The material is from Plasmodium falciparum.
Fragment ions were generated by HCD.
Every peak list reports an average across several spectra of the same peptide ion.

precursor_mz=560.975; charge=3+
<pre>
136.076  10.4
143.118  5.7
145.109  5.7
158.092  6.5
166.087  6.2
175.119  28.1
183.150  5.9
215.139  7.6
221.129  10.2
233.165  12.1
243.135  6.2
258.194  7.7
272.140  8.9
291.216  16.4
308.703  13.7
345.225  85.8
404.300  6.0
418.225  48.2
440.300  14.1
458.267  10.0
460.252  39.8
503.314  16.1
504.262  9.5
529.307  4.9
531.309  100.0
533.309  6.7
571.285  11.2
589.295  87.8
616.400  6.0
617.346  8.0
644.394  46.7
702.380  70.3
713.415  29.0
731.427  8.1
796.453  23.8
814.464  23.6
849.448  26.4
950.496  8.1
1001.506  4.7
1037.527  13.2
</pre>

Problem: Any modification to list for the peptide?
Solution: Yep: an iTRAQ 4-plex tag on the N-terminus and carbamidomethylation on C2.

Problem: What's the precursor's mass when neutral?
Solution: The m/z less the proton mass (1.00728), all multiplied by 3, is 1679.903 Da.

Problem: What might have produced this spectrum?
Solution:
#1 [iTRAQ4plex]-LC[Carbamidomethyl]LISTFLEDGIR: 99%

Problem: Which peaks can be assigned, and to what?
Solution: 145.109: intact tag, 158.092: y1-NH3, 175.119: y1, 215.139: int. LE-CO, 243.135: int. LE, 258.194: b1, 345.225: y3, 418.225: b2, 460.252: y4, 503.314: a3, 531.309: b3, 571.285: y5-H2O, 589.295: y5, 616.400: a4, 644.394: b4, 702.380: y6, 713.415: b5-H2O, 731.427: b5, 814.464: b6-H2O, 849.448: y7, 950.496: y8, 1037.527: y9

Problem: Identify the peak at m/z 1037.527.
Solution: You are looking at y9 at m/z 1037.527, which corresponds to the last 9 residues (STFLEDGIR), charge 1+.